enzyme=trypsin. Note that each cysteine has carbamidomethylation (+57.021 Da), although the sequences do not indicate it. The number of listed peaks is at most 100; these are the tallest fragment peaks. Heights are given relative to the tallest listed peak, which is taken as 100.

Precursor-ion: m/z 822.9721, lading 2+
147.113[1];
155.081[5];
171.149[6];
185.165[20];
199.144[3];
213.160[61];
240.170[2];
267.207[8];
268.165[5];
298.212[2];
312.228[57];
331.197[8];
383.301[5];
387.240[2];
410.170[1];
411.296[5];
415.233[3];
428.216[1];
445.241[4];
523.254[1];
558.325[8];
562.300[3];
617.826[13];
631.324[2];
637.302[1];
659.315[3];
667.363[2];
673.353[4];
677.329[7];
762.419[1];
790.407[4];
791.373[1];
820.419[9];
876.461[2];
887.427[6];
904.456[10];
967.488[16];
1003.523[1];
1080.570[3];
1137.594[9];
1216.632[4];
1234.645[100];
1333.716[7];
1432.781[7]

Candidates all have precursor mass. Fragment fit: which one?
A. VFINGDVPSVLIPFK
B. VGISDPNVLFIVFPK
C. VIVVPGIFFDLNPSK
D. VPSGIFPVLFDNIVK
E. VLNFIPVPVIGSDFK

The answer is C, VIVVPGIFFDLNPSK.

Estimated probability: 99%
What each peak is: 147.11 = y1, 155.08 = internal-PG, 171.15 = internal-VV-CO, 185.17 = a2, 199.14 = internal-VV, 213.16 = b2, 268.17 = internal-PGI, 312.23 = b3, 331.20 = y3, 383.30 = a4, 410.17 = internal-FFD, 411.30 = b4, 415.23 = internal-PGIF, 428.22 = y4-NH3, 445.24 = y4, 523.25 = internal-IFFD, 558.33 = y5, 562.30 = internal-PGIFF, 617.83 = y11^2, 667.36 = y12^2, 673.35 = y6, 677.33 = internal-PGIFFD, 820.42 = y7, 967.49 = y8, 1080.57 = y9, 1137.59 = y10, 1216.63 = y11-H2O, 1234.65 = y11, 1333.72 = y12, 1432.78 = y13